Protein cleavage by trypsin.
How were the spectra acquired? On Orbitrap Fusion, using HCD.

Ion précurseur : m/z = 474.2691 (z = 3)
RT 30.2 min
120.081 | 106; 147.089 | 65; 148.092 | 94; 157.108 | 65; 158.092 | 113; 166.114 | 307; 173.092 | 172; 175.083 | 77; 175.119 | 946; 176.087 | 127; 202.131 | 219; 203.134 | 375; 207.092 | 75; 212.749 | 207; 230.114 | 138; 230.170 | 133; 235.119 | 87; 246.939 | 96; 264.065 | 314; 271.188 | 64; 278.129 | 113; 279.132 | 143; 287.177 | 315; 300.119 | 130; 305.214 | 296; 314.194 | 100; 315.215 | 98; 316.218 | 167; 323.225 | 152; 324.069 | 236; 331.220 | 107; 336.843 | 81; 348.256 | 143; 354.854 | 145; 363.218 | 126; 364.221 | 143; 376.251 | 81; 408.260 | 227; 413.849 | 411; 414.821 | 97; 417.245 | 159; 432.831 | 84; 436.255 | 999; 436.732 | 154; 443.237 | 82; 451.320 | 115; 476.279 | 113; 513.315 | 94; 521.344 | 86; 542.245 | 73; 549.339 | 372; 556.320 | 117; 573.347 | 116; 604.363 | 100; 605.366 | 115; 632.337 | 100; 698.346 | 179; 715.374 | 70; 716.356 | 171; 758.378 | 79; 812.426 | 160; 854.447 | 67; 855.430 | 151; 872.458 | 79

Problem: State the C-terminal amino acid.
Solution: R, arginine.

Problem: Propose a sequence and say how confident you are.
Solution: [+304.2071]-MIPSDLERR - 98%

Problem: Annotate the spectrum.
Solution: 175.119 y1 | 331.220 y2 | 166.114 y2^2 | 573.347 y4 | 287.177 y4^2 | 872.458 y7 | 436.732 y7^2 | 436.255 b1 | 549.339 b2 | 157.108 y1-H2O | 158.092 y1-NH3 | 314.194 y2-NH3 | 443.237 y3-NH3 | 556.320 y4-NH3 | 758.378 y6-NH3 | 854.447 y7-H2O | 855.430 y7-NH3 | 408.260 a1 | 521.344 a2 | 300.119 int(PSD) | 542.245 int(PSDLE) | 698.346 int(PSDLER) | 305.214 intact tag